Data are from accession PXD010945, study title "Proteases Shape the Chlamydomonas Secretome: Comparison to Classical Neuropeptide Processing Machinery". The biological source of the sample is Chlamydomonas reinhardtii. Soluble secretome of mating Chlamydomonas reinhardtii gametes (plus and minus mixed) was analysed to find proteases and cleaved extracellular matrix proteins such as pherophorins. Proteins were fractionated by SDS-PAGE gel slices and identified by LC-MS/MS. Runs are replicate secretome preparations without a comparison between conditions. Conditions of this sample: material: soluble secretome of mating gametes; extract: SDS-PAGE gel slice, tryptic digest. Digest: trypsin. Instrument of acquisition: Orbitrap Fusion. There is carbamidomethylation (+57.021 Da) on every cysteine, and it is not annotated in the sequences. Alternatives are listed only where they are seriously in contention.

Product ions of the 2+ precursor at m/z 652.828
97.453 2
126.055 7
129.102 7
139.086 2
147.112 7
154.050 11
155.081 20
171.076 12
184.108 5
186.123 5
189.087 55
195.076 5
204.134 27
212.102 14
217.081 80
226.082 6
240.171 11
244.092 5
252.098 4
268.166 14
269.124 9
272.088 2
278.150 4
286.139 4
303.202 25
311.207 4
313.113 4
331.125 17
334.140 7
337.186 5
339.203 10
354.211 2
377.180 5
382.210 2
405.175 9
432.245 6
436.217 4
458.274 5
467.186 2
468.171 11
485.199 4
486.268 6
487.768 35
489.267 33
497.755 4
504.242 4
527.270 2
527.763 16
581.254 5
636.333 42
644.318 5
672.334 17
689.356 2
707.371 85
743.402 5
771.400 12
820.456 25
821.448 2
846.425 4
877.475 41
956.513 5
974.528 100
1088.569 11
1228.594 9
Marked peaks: {"y(1)": 147.112, "y(2)": 204.134, "y(3)": 303.202, "y(4)": 432.245, "y(5)": 489.267, "y(6)": 636.333, "y(7)": 707.371, "y(8)": 820.456, "y(9)": 877.475, "y(10)": 974.528, "y(10)++": 487.768, "y(11)": 1088.569, "b(2)": 217.081, "b(3)": 331.125, "b(5)": 485.199, "y(1)-H2O": 129.102, "y(2)-H2O": 186.123, "y(7)-H2O": 689.356, "y(10)-H2O": 956.513, "b(3)-H2O": 313.113, "b(5)-H2O": 467.186, "b(5)-NH3": 468.171, "b(6)-NH3": 581.254, "a(2)": 189.087, "precursor-NH3++": 644.318, "PG internal": 155.081, "NP-CO internal": 184.108, "NP internal": 212.102, "EN-H2O internal": 226.082, "EN internal": 244.092, "PGI internal": 268.166, "NPG internal": 269.124, "GEV internal": 286.139, "FGE internal": 334.140, "PGIA internal": 339.203, "NPGI internal": 382.210, "AFGE internal": 405.175, "PGIAF internal": 486.268}
Proposed peptide: SENPGIAFGEVGK
Assignment confidence: 99%
Theoretical neutral mass: 1303.6408 Da
Intensity explained: 82%
Backbone bonds with an ion: 11 of 12
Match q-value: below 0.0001
From protein: Uncharacterized protein (CHLRE_06g261450v5, A8HXE1)
Position in protein: 81-93
Organism: Chlamydomonas reinhardtii